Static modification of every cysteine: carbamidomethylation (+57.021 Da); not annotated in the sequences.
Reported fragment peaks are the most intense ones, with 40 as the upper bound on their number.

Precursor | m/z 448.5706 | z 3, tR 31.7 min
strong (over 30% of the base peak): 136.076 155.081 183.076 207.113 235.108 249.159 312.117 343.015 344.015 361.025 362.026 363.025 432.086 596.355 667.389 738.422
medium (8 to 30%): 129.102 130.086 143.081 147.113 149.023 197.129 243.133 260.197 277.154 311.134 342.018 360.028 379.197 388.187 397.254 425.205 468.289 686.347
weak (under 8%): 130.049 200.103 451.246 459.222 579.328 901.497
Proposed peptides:
- EAQ[Deamidated]LYAAQAHLK (90%)
- EAQLYAAQAHLK at M+1 (5%)
Mods: deamidation on Q3; Monoisotopic mass: 1342.6881 Da; Mass error: +1.4 ppm; Intensity explained: 40%; Bond coverage: 8 of 11; Taxon: Homo sapiens; Order not shown by the fragments: E1-L4
Fragment matches, assuming the first:
129.10	y1-H2O
130.09	y1-NH3
136.08	immonium Y
147.11	y1
183.08	b2-H2O
260.20	y2
312.12	b3-H2O
397.25	y3
425.21	b4-H2O
451.25	y8++
468.29	y4
579.33	y5-NH3
596.36	y5
667.39	y6
738.42	y7
901.50	y8

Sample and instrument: Organism of origin: Homo sapiens. Proteins were subjected to digestion with trypsin. Peptides were fragmented with HCD.